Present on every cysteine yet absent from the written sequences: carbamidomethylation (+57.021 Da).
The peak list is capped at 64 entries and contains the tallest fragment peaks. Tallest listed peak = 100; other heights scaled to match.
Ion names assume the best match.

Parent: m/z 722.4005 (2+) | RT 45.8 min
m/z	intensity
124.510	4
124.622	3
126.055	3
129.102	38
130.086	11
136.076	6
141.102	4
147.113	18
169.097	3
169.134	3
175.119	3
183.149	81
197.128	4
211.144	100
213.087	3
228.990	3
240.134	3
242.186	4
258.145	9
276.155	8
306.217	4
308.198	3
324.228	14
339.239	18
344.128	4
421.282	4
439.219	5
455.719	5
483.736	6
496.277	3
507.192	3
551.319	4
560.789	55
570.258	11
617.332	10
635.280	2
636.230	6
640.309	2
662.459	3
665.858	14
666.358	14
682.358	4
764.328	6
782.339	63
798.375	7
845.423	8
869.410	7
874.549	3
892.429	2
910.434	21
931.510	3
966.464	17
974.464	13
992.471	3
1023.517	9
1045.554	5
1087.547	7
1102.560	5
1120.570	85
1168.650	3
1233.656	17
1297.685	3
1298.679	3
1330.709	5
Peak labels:
* 147.113 = y1 +K
* 276.155 = y2 +E
* 439.219 = y3 +Y
* 570.258 = y4 +M
* 782.339 = y6 +PD
* 910.434 = y7 +K
* 455.719 = y7(2+)
* 1023.517 = y8 +L
* 1120.570 = y9 +P
* 560.789 = y9(2+)
* 1233.656 = y10 +L
* 617.332 = y10(2+)
* 1330.709 = y11 +P
* 665.858 = y11(2+)
* 211.144 = b2 +IP
* 324.228 = b3 +L
* 421.282 = b4 +P
* 662.459 = b6 +LK
* 1168.650 = b10
* 1297.685 = b11 +E
* 129.102 = y1-H2O
* 130.086 = y1-NH3
* 258.145 = y2-H2O
* 764.328 = y6-H2O
* 892.429 = y7-H2O
* 1102.560 = y9-H2O
* 306.217 = b3-H2O
* 183.149 = a2
* 213.087 = PD internal
* 308.198 = PLP internal
* 339.239 = PLK internal
* 344.128 = PDM internal
* 507.192 = PDMY internal
* 551.319 = PLKPD internal
* 636.230 = PDMYE internal
* 682.358 = PLKPDM internal
* 136.076 = Y immonium
* 666.358 = y11(2+) isotope
* 1298.679 = b11 isotope
Sequence: IPLPLKPDMYEK
Match confidence: 99%
Molecular formula: C68H110N14O18S
Precursor error: +1.5 ppm
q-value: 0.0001
Apparently also in the isolation window: IKVTWGDSEAIPAGTGTYGSR (3+), giving y1 175.119, b2 242.186, y6 640.309, y8 798.375, y9 869.410, y10 966.464, b10 1087.547

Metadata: Enzymatic digestion was performed using trypsin. How were the spectra acquired? On Orbitrap Exploris 480, using HCD.